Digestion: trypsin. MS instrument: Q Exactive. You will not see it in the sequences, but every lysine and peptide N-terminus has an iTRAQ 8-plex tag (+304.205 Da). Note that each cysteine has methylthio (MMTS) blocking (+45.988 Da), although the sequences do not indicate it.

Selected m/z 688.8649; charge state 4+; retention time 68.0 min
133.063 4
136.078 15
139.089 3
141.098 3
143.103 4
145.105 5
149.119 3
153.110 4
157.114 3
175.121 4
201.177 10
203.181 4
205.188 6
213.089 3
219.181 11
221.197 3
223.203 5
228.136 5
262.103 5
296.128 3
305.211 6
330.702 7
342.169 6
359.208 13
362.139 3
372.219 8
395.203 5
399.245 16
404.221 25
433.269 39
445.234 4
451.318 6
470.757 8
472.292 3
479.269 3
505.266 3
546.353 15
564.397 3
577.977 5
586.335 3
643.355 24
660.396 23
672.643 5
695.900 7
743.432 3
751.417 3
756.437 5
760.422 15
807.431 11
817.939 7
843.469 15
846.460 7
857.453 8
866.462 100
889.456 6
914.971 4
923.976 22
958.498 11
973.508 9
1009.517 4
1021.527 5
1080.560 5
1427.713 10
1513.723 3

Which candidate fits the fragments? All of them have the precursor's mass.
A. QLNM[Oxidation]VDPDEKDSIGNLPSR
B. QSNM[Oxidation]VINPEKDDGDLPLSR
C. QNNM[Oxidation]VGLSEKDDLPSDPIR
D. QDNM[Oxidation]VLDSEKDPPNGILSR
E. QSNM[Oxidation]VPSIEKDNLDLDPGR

Answer: A
Matched b and y ion counts: 20 for A, 3 for B, 2 for C, 6 for D and 2 for E.

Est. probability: 99%
Peak assignments:
y1	175.121
y4-NH3++	228.136
whole tag	305.211
y3	359.208
internal M[Oxidation]VD	362.139
b1	433.269
y4	472.292
b2	546.353
y13+++	577.977
y5	586.335
y6	643.355
b3	660.396
y10++	695.900
b4-CH4SO	743.432
y11-H2O++	751.417
y7	756.437
y11++	760.422
b4	807.431
y12++	817.939
y8	843.469
y13-H2O++	857.453
y13++	866.462
b10-NH3++	889.456
y14-H2O++	914.971
y14++	923.976
y9	958.498
y15++	973.508
b6	1021.527